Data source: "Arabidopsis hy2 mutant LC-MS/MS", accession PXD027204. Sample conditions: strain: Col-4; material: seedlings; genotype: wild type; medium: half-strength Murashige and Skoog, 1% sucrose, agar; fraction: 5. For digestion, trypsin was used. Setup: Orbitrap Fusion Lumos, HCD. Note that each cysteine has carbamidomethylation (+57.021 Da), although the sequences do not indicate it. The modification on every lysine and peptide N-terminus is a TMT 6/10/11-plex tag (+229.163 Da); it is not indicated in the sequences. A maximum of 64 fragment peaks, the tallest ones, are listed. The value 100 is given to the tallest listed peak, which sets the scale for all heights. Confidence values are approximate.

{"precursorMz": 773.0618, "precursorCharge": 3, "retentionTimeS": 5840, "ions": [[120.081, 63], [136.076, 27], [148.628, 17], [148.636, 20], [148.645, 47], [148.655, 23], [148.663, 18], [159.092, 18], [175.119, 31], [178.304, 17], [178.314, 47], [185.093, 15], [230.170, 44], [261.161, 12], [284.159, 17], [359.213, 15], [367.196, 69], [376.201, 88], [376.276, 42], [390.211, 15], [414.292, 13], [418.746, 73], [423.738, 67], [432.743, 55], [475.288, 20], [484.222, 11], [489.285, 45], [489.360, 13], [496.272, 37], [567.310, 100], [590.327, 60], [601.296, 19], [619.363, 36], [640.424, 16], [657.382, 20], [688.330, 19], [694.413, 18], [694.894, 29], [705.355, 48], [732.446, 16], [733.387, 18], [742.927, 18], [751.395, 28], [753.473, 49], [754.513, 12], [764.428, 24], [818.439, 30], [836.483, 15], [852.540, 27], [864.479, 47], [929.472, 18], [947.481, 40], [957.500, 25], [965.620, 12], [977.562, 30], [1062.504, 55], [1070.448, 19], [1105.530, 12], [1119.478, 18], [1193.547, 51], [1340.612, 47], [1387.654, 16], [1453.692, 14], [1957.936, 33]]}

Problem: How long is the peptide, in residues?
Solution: 19 residues in total.

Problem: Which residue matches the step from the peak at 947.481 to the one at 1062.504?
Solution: Taking the difference yields 115.023, in agreement with aspartate (D), residue mass 115.027.

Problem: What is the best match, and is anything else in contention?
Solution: EHAPSIIFMDEIDSIGSAR
Conf.: 0.99
Also possible: nothing close

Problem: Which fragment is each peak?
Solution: b3 (567.310) | b5^2 (376.201) | b5-H2O^2 (367.196) | b6-H2O^2 (423.738) | imm. F (120.081) | y6 (590.327) | b6^2 (432.743) | y10 (1062.504) | y11 (1193.547) | y7 (705.355) | y12 (1340.612) | b6 (864.479) | b7^2 (489.285) | tag ion (230.170) | y9 (947.481) | b2 (496.272) | y1 (175.119) | y8 (818.439) | b7 (977.562) | b5 (751.395) | y7-NH3 (688.330) | b5-H2O (733.387) | y9-H2O (929.472) | b3^2 (284.159) | PS internal (185.093) | y4 (390.211) | a6 (836.483) | b1 (359.213) | y13 (1453.692) | IF internal (261.161)